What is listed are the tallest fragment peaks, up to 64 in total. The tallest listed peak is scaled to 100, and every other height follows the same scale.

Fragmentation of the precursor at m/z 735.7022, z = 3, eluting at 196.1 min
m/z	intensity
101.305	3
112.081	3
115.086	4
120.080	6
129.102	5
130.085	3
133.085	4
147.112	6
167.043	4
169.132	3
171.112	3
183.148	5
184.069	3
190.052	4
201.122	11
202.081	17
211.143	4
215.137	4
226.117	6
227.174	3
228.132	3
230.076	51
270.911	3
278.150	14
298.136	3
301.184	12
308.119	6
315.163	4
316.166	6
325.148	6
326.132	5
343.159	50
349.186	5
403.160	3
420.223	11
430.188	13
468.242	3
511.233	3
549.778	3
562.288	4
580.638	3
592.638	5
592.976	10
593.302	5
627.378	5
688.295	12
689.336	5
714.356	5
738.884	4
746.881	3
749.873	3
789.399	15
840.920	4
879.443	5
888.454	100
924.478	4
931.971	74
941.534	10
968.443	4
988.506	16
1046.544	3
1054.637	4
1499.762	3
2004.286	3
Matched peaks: y17^2+ at 888.454, y18^2+ at 931.971, b2 at 230.076, b3 at 343.159, a2 at 202.081, y19^2+ at 988.506, y15^2+ at 789.399, y2 at 278.150, b4 at 430.188, LS internal at 201.122, y4 at 420.223, b3-18 at 325.148, y1 at 147.112, y3 at 349.186, b3-17 at 326.132, y17-18^2+ at 879.443, y1-18 at 129.102, y13^2+ at 689.336, a3 at 315.163, y14^2+ at 738.884, NI internal at 228.132, VA internal at 171.112, y1-17 at 130.085
Ranking:
#1 NDLSPTTVMSEGARNIVAAMK 90%
Chemical formula: C91H157N27O32S2
Error: -3.7 ppm
Intensity explained: 69%
Protein's organism: Homo sapiens

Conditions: The sample comes from Homo sapiens. Conditions of this sample: material: colorectal tissue, microdissected cells (FFPE); clinical group: adenoma. The proteins underwent trypsin digestion. How were the ions fragmented? By HCD.